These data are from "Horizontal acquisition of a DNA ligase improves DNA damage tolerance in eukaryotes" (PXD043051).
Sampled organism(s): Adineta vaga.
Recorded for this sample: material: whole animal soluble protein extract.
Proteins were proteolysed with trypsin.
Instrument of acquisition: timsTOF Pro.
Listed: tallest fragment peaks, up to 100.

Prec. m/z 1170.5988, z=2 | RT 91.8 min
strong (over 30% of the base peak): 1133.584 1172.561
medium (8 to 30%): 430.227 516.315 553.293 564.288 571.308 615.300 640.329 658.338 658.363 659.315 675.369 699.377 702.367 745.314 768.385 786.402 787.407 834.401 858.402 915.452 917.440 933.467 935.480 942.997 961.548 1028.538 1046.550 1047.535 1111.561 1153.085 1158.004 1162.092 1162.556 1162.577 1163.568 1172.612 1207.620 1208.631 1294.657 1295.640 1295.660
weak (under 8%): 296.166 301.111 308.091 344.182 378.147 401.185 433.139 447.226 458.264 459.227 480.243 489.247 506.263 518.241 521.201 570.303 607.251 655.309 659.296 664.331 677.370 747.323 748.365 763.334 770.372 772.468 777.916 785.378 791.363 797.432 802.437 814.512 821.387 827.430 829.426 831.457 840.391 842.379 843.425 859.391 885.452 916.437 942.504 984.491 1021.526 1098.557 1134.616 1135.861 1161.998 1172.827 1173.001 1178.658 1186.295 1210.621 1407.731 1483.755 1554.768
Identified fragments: no ion series assigned
Best candidate: none found